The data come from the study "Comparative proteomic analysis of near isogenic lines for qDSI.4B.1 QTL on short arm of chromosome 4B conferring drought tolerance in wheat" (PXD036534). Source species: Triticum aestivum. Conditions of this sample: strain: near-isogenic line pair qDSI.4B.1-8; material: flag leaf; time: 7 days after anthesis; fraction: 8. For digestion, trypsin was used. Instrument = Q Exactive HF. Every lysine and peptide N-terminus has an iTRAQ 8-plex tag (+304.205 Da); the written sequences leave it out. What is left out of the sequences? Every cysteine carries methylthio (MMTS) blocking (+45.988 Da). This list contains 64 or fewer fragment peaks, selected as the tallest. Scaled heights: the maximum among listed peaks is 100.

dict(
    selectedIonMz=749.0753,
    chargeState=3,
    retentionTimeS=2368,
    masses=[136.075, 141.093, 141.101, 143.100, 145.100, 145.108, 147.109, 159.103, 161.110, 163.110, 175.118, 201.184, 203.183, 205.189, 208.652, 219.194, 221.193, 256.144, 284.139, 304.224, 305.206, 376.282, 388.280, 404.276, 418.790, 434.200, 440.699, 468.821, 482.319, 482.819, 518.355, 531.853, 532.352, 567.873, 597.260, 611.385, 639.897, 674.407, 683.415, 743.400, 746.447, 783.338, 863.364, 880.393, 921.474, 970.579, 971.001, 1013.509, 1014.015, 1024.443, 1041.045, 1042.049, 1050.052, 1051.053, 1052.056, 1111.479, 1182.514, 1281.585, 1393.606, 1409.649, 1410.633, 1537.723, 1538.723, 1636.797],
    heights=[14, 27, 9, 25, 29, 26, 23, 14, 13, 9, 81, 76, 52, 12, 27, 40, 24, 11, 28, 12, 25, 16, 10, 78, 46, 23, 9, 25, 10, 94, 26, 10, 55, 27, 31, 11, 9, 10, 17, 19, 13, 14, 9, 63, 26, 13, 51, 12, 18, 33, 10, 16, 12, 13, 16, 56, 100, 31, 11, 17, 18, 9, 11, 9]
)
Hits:
* VKQVASGSPWYGSDR (confident)
Calculated monoisotopic mass: 2244.2112 Da; Share of listed intensity explained: 55%; Cleavages seen: 12 of 14; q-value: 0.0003; Residues whose order the peaks leave open: G12-D14
Peak assignments:
136.075 Y immonium
175.118 y1+
256.144 int(PW-CO)
284.139 int(PW)
376.282 a1+
404.276 b1+
418.790 b2++
434.200 y4+
440.699 y7++
482.819 b3++
532.352 b4++
567.873 b5++
597.260 y5+
611.385 b6++
639.897 b7++
674.407 b8-H2O++
683.415 b8++
743.400 precursor-NH3+++
783.338 y6+
863.364 y7-NH3+
880.393 y7+
921.474 y14++
1024.443 y9+
1111.479 y10+
1182.514 y11+
1281.585 y12+
1409.649 y13+